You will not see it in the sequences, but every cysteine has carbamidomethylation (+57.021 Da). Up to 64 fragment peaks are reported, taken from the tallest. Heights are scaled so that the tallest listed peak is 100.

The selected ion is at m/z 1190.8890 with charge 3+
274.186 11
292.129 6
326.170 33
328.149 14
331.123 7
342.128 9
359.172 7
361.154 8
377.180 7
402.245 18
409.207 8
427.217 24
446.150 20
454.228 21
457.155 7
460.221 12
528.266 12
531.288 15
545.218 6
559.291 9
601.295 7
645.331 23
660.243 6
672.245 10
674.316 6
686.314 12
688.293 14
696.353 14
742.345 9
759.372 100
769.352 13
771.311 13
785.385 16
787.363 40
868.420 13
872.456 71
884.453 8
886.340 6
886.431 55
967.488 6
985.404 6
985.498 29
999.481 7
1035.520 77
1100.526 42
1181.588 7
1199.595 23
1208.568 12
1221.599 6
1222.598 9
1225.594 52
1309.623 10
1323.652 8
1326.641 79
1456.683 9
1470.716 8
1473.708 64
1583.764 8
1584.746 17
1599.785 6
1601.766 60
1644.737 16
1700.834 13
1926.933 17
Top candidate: TPEVTCVVVDVSQDDPEVQFTW(kyn)YINNEQVR - good, 90%
Mods: oxidation to kynurenine on W22
Chemical formula: C155H236N40O55S
Calculated monoisotopic mass: 3569.6620 Da
Peak labels: 274.19 y2, 292.13 TW(kyn) internal, 326.17 PEV internal, 328.15 b3, 331.12 SQD internal, 342.13 DPE internal, 359.17 CVV internal, 361.15 VTC internal, 377.18 QFT internal, 402.25 y3, 409.21 b4-H2O, 427.22 b4, 446.15 SQDD internal, 454.23 PEVQ internal, 457.16 DDPE internal, 460.22 VTCV internal, 528.27 b5, 531.29 y4, 601.30 PEVQF internal, 645.33 y5, 686.31 PEVTCV internal, 688.29 b6, 742.35 y6-NH3, 759.37 y6, 769.35 b7-H2O, 787.36 b7, 868.42 b8-H2O, 872.46 y7, 886.43 b8, 967.49 b9-H2O, 985.50 b9, 1035.52 y8, 1100.53 b10, 1181.59 b11-H2O, 1199.60 b11, 1208.57 y9-NH3, 1225.59 y9, 1309.62 y10-NH3, 1326.64 y10, 1456.68 y11-NH3, 1473.71 y11, 1583.76 y12-H2O, 1584.75 y12-NH3, 1601.77 y12, 1644.74 b15, 1700.83 y13, 1926.93 y15

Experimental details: Sample from Mus musculus. Co-immunoprecipitation proteomics from mouse hearts to examine interaction partners of BCKDH complex component DBT and of MCCA in wild type versus mitolnc-deficient mice. Specific antibody pull-downs are compared with IgG control pull-downs, with three biological replicates per group, each analysed as several runs. Conditions of this sample: treatment: anti-DBT antibody pull-down. Protein cleavage by trypsin. Instrument and fragmentation method: Q Exactive, HCD.